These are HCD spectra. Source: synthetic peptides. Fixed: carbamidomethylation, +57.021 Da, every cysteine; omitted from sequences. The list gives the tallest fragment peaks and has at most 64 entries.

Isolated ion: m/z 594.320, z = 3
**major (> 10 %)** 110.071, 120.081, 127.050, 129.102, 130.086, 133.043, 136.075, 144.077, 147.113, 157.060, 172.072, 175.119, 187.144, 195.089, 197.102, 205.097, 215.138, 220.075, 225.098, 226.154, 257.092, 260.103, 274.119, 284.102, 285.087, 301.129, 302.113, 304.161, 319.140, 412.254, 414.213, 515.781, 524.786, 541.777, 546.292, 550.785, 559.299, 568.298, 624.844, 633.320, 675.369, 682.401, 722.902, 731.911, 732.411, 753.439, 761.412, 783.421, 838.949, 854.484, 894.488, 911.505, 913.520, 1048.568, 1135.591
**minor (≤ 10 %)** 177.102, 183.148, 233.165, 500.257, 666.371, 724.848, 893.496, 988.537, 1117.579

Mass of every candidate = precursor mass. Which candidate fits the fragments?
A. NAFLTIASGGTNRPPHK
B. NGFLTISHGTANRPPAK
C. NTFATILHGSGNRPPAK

B, that is, NGFLTISHGTANRPPAK. A count of matched b and y ions gives 1 for A, 15 for B and 5 for C.

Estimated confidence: high, 99%
Ions assigned: Imm-H 110.071; Imm-F 120.081; y1-H2O 129.102; y1-NH3 130.086; a2 144.077; y1 147.113; b2 172.072; internal-GF-CO 177.102; internal-LT-CO 187.144; internal-HG 195.089; internal-SH-CO 197.102; internal-GF 205.097; internal-LT 215.138; internal-SH 225.098; b3-H2O 301.129; b3-NH3 302.113; b3 319.140; y4 412.254; b4-H2O 414.213; y10-H2O++ 515.781; y10++ 524.786; y11-H2O++ 559.299; y11++ 568.298; y12++ 624.844; y13++ 675.369; y6 682.401; y14-H2O++ 722.902; y14++ 731.911; y14++ M+1 732.411; y7 753.439; y8 854.484; y9-H2O 893.496; y9-NH3 894.488; y9 911.505; y10 1048.568; y11-H2O 1117.579; y11 1135.591